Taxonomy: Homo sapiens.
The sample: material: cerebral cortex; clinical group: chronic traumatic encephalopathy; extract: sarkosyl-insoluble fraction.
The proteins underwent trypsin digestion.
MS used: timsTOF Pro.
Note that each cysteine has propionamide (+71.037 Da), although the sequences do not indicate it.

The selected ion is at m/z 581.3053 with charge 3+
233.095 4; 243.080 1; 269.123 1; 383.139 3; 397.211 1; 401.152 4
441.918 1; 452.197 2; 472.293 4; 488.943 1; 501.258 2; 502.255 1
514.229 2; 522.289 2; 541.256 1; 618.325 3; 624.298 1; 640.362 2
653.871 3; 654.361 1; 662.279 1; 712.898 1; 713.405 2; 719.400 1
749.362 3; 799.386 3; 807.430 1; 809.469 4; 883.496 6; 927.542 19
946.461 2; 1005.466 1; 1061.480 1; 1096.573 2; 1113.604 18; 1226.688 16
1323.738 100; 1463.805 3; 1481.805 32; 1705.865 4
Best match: EMGTPLADTPTRPVTR - 90%
Modifications: none
Precursor error: +6.4 ppm
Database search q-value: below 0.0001
Source protein: Dihydropyrimidinase-related protein 5 (DPYSL5, Q9BPU6)
Residues: 506-521
Taxon: Homo sapiens
Order not shown by the fragments: E1-M2, A7-D8, T9-R12, P13-R16
Peak labels: 472.293: y4; 927.542: y8; 1113.604: y10; 1226.688: y11; 1323.738: y12; 712.898: y13 2+; 1481.805: y14; 809.469: y7-NH3; 1096.573: y10-NH3; 1463.805: y14-H2O; 243.080: b2-H2O; 401.152: b4-H2O; 233.095: a2; 397.211: int. PLAD; 713.405: y13 2+ isotope